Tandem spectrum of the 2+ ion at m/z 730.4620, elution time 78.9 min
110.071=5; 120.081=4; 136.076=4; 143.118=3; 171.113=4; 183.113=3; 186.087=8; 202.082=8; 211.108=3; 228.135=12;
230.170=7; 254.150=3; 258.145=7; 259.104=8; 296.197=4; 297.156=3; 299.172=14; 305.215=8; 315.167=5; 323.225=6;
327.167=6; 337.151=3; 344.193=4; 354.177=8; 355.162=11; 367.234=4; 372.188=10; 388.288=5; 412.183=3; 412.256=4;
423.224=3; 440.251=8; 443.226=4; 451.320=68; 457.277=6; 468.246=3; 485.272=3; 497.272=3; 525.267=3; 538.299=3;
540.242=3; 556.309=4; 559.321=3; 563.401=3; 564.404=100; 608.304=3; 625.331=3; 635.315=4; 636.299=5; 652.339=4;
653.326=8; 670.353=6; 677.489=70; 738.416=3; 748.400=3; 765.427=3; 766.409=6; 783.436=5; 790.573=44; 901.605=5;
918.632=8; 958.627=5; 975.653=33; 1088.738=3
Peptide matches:
#1 LNSGLGQLILK[+304.2071] [confident]
Modified residues: a TMTpro tag on K11; Elemental formula: C60[13C]7H119N15[15N]2O18; Calculated monoisotopic mass: 1458.9095 Da; Precursor error: -0.0 ppm; Observed mass: 1458.909 Da; Order not shown by the fragments: L1-N2
Matched peaks:
110.071=5 [unassigned]; 120.081=4 [unassigned]; 136.076=4 [unassigned]; 143.118=3 [int GL-CO]; 171.113=4 [int GL]; 183.113=3 [unassigned]; 186.087=8 [int GQ]; 202.082=8 [int NS]; 211.108=3 [b2-NH3]; 228.135=12 [b2];
230.170=7 [unassigned]; 254.150=3 [unassigned]; 258.145=7 [int SGL]; 259.104=8 [int NSG]; 296.197=4 [unassigned]; 297.156=3 [b3-H2O]; 299.172=14 [int LGQ]; 305.215=8 [tag ion]; 315.167=5 [b3]; 323.225=6 [unassigned];
327.167=6 [unassigned]; 337.151=3 [unassigned]; 344.193=4 [a4]; 354.177=8 [b4-H2O]; 355.162=11 [b4-NH3]; 367.234=4 [unassigned]; 372.188=10 [b4]; 388.288=5 [unassigned]; 412.183=3 [unassigned]; 412.256=4 [int LGQL];
423.224=3 [unassigned]; 440.251=8 [unassigned]; 443.226=4 [unassigned]; 451.320=68 [y1]; 457.277=6 [a5]; 468.246=3 [b5-NH3]; 485.272=3 [b5]; 497.272=3 [unassigned]; 525.267=3 [b6-NH3]; 538.299=3 [unassigned];
540.242=3 [unassigned]; 556.309=4 [unassigned]; 559.321=3 [unassigned]; 563.401=3 [unassigned]; 564.404=100 [y2]; 608.304=3 [unassigned]; 625.331=3 [unassigned]; 635.315=4 [unassigned]; 636.299=5 [unassigned]; 652.339=4 [b7-H2O];
653.326=8 [b7-NH3]; 670.353=6 [b7]; 677.489=70 [y3]; 738.416=3 [unassigned]; 748.400=3 [unassigned]; 765.427=3 [b8-H2O]; 766.409=6 [b8-NH3]; 783.436=5 [b8]; 790.573=44 [y4]; 901.605=5 [y5-NH3];
918.632=8 [y5]; 958.627=5 [y6-NH3]; 975.653=33 [y6]; 1088.738=3 [y7]

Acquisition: Source organism: Rattus norvegicus. The protease here was trypsin. The spectra were recorded on Q Exactive HF.